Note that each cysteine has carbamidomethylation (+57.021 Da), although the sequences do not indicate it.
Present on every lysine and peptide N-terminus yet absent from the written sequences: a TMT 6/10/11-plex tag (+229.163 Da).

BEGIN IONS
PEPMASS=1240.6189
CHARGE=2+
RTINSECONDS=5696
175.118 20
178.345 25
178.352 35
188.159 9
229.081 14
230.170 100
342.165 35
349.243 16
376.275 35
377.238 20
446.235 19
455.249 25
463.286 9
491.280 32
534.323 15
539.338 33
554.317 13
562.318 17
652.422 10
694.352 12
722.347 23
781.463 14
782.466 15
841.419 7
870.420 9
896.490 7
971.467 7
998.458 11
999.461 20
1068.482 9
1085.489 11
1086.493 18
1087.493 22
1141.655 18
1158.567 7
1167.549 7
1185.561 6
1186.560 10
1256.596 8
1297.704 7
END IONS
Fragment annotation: 230.170 is intact tag | 349.243 is a(1) | 376.275 is y(1) | 377.238 is b(1) | 463.286 is a(2) | 491.280 is b(2) | 534.323 is a(3) | 539.338 is y(2) | 562.318 is b(3) | 652.422 is y(3) | 694.352 is a(4) | 722.347 is b(4) | 781.463 is y(4) | 896.490 is y(5) | 998.458 is b(6) | 1085.489 is b(7)
Shortlist:
#1 FNACFESVATN(+0.98)IDEIYK | 0.30
Observed mass: 2479.223 Da

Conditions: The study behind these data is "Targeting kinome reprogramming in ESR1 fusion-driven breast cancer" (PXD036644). The study covers Homo sapiens and Mus musculus. The protease used was trypsin. Instrument and fragmentation method: LTQ Orbitrap, HCD.